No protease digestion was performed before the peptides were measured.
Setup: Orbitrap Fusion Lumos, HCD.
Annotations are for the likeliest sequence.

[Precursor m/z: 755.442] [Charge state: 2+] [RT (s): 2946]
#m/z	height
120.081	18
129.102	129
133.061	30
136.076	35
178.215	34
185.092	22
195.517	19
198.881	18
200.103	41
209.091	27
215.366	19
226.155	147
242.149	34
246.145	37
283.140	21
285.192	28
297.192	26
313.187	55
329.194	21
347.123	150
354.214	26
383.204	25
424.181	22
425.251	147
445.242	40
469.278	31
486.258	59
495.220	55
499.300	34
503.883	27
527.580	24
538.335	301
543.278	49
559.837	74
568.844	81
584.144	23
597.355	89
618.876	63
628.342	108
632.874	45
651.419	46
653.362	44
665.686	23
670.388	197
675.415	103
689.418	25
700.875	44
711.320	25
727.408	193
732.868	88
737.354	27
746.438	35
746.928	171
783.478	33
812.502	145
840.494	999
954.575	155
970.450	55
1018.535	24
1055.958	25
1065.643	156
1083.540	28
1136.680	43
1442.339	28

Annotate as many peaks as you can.
y(1) +N 133.061, y(2) +L 246.145, y(5) +AGA 445.242, y(7) +PK 670.388, y(8) +L 783.478, b(3) +ATR 329.194, b(5) +AV 499.300, b(6) +E 628.342, b(7) +V 727.408, b(8) +L 840.494, b(9)²⁺ +P 469.278, b(10) +K 1065.643, b(11) +A 1136.680, b(11)²⁺ 568.844, b(12)²⁺ +G 597.355, b(13)²⁺ +A 632.874, b(14)²⁺ +L 689.418, y(7)-NH3 653.362, b(4)-NH3 383.204, b(11)-H2O²⁺ 559.837, a(8) 812.502, prec-H2O²⁺ 746.438, prec-NH3²⁺ 746.928, int AGA 200.103, int PK 226.155, int GAL 242.149, int PKA 297.192, int AGAL 313.187, int PKAG 354.214, int PKAGA 425.251, int PKAGAL 538.335

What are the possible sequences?
- ATRAVEVLPKAGALN: 99%

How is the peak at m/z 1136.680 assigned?
The ion b(11) accounts for m/z 1136.680: the first 11 residues (ATRAVEVLPKA), charge 1+.

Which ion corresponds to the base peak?
The signal at m/z 840.494 is annotated b(8): the first 8 residues (ATRAVEVL), charge 1+.

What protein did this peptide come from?
Gelsolin (GSN, P06396), residues 575 to 589.